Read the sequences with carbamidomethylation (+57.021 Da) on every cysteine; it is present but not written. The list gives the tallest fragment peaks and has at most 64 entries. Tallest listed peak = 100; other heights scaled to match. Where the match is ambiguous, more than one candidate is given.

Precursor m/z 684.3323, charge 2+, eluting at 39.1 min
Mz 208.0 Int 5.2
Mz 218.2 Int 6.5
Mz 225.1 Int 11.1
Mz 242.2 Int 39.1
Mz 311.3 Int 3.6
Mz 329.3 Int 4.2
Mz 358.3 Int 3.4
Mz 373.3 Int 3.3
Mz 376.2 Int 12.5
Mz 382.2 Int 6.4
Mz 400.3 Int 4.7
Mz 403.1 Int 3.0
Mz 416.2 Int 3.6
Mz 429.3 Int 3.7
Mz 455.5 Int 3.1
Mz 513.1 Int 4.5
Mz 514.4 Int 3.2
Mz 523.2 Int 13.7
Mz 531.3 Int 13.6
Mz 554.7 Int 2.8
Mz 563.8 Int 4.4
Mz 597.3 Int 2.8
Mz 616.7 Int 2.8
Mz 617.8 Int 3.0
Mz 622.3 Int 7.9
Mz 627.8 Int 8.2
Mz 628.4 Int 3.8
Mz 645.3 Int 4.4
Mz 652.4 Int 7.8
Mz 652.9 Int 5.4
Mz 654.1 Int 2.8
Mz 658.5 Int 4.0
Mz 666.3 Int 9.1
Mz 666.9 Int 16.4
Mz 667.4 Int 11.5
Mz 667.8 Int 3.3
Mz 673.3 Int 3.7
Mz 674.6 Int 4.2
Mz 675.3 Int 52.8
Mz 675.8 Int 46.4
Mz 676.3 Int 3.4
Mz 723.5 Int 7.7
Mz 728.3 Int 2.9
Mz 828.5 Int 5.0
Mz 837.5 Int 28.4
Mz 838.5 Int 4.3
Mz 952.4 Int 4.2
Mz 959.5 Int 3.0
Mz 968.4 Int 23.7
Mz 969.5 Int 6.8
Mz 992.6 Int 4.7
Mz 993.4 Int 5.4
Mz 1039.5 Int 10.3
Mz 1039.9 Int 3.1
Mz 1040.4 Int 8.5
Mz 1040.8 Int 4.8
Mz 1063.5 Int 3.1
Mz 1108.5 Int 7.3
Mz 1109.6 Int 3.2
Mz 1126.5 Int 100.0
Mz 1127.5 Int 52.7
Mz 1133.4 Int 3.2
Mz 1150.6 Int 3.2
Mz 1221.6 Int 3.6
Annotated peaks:
1126.5  y11
675.3  prec-H2O 2+
1127.5  y11 13C
242.2  b2
837.5  y8
968.4  y9
523.2  y5
531.3  b5
376.2  y4
225.1  b2-NH3
1039.5  y10
627.8  y12 2+
622.3  y6
723.5  y7
1108.5  y11-H2O
969.5  y9 13C
218.2  y2
382.2  b4-H2O
400.3  b4
563.8  y11 2+
645.3  b6
838.5  y8 13C
329.3  b3
1221.6  b12
358.3  y4-H2O
1150.6  b11
1133.4  b11-NH3
1109.6  y11-H2O 13C
728.3  b7-H2O
Plausible peptides:
* IQSAMNTVM[+15.9949]GTAK | confident, 99%
Mods: oxidation on M9; Bonds covered: 11 of 12; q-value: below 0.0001; Observed mass: 1366.650 Da

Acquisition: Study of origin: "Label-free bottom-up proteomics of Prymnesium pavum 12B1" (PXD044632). Sample origin: Prymnesium parvum. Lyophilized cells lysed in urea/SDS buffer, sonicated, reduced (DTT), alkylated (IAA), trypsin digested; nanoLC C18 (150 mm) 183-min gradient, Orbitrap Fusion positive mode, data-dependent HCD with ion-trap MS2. Sample details: strain: 12B1; material: lyophilized cell pellet; extract: tryptic peptides (urea/SDS lysate). The sample was digested using trypsin. The instrument was Orbitrap Fusion, and the fragmentation method was CID. Fragment m/z values are accurate only to about 0.5.